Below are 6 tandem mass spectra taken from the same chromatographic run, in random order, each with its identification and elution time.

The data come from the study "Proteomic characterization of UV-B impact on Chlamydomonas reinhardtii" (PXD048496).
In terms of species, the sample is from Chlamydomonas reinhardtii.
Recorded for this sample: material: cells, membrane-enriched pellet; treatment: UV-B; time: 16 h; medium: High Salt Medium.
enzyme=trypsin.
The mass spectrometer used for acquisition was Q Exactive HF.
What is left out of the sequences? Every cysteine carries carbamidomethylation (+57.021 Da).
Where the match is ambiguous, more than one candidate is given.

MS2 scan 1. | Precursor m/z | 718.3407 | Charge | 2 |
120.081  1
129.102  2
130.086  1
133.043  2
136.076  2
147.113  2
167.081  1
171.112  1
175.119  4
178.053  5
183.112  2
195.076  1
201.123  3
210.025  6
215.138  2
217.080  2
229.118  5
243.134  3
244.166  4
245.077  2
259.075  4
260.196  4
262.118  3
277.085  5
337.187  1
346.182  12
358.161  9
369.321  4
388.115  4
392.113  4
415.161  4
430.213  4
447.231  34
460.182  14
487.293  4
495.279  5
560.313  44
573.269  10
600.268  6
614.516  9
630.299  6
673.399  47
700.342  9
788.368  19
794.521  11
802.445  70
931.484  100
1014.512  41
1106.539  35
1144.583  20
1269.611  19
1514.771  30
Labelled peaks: y1 175.119 | a2 201.123 | internal LT 215.138 | internal DE-CO 217.080 | b2 229.118 | internal EL 243.134 | internal DE 245.077 | internal EM[Oxidation]-H2O 259.075 | internal EM[Oxidation] 277.085 | y3 346.182 | b3 358.161 | internal DEM[Oxidation] 392.113 | y4 447.231 | y5 560.313 | y6 673.399 | y7 802.445 | y8 931.484
Peptide candidates:
#1 LDEM[Oxidation]EELLTGNR - 0.99
Elution time: 24.4 minutes

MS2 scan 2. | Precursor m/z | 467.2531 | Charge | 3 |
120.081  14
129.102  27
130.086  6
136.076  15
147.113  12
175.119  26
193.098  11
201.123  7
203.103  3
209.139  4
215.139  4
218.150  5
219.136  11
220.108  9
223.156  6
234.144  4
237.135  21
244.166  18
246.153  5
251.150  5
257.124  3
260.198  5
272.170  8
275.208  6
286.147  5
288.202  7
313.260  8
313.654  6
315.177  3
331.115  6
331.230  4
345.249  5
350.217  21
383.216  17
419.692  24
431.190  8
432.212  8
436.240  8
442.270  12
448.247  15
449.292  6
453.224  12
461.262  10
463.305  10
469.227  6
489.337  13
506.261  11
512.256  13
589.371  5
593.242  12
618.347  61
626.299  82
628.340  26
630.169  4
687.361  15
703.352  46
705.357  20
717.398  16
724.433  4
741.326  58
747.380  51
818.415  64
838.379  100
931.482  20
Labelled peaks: y1 175.119 | a2 209.139 | b2 237.135 | y2 246.153 | y6^2 313.654 | b3 350.217 | y3 383.216 | y8^2 419.692 | b4 449.292 | internal HIVL 463.305 | y4 512.256 | y6 626.299 | y7 741.326 | y8 838.379
Peptide candidates:
#1 VHIVLPDGGEHAR - 0.99
Elution time: 15.2 minutes

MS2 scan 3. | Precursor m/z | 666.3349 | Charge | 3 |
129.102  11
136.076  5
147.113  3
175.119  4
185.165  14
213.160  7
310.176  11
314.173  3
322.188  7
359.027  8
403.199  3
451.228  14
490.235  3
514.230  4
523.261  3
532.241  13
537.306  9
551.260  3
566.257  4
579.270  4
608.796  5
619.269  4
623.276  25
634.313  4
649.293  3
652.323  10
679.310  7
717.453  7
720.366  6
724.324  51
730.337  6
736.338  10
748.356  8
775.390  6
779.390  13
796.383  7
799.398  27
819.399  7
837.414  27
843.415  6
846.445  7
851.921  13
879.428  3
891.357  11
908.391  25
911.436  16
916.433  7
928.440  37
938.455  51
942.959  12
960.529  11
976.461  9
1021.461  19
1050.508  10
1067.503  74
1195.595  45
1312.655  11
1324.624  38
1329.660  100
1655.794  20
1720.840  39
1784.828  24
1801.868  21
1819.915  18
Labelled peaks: y1 175.119 | a2 185.165 | b2 213.160 | internal EAL 314.173 | y2 322.188 | y3 451.228 | y4 566.257 | y5 623.276 | y6 724.324 | y12^2 736.338 | y7-H2O 819.399 | y7 837.414 | y8 938.455 | y9 1067.503 | y10 1195.595 | y11 1324.624 | y14 1655.794 | y15-CH4SO 1720.840 | y15 1784.828 | y16-CH4SO 1819.915
Peptide candidates:
#1 IVEALM[Oxidation]EKETLTGDEFR - 0.99
Elution time: 35.6 minutes

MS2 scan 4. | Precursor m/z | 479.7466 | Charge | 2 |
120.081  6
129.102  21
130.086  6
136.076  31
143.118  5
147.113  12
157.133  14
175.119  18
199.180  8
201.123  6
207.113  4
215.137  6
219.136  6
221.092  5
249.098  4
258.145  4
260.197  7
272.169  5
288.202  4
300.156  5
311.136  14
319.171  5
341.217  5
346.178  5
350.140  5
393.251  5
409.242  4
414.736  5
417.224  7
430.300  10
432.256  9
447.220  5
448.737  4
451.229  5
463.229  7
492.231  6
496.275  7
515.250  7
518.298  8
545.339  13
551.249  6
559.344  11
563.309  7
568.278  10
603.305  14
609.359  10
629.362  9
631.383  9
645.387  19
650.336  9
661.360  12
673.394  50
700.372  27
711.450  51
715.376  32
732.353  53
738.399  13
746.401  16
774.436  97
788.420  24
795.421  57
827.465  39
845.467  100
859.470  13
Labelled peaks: y1-H2O 129.102 | y1-NH3 130.086 | immonium Y 136.076 | y1 147.113 | b2 221.092 | b3 350.140 | y3 409.242 | y4 496.275 | y5 609.359 | y6 738.399 | y7 795.421
Peptide candidates:
#1 YGEISYVK - 0.99
Elution time: 16.5 minutes

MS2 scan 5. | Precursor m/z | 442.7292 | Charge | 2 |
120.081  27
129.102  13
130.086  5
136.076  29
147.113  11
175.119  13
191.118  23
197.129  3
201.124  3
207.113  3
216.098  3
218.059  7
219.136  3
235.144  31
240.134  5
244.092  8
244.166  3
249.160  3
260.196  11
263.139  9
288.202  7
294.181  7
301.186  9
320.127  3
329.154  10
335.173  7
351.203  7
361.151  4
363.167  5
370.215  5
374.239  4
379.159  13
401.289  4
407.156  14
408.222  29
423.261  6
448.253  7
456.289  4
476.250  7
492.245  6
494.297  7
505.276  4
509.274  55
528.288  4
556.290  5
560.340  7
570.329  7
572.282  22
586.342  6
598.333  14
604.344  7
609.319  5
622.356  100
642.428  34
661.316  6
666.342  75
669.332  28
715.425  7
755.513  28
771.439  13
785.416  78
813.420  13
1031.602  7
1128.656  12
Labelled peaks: immonium F 120.081 | y1-H2O 129.102 | y1-NH3 130.086 | immonium Y 136.076 | y1 147.113 | a2 191.118 | internal GDA 244.092 | y2 260.196 | internal GDAY 407.156 | y3 423.261 | y4 494.297 | y5 609.319 | y6 666.342 | y7 813.420
Peptide candidates:
#1 AFGDAYLK - 0.99
Probably co-isolated: VYLTGGFK, charge 2, m/z 442.75; its peaks: b2 263.139 | y2 294.181 | y3 351.203 | y4 408.222 | y5 509.274 | y6 622.356 | y7 785.416
Elution time: 23.7 minutes

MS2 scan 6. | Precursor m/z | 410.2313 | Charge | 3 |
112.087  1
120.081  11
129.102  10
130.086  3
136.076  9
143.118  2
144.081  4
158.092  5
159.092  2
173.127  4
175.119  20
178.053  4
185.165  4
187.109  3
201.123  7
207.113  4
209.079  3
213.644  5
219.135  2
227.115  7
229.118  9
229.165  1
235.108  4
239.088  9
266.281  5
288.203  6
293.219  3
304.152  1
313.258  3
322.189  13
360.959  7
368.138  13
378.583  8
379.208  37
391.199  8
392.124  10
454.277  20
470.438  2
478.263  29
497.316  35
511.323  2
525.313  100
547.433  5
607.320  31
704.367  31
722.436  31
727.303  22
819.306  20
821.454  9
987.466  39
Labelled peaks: immonium R-NH3 112.087 | immonium F 120.081 | y1-NH3 158.092 | y1 175.119 | internal LD-CO 201.123 | b2-NH3 227.115 | internal LD 229.118 | y3 379.208 | b4 454.277 | a5 497.316 | b5 525.313 | y5 607.320 | y6 704.367
Peptide candidates:
#1 SRPLAPLDFGR - 0.99
Elution time: 31.2 minutes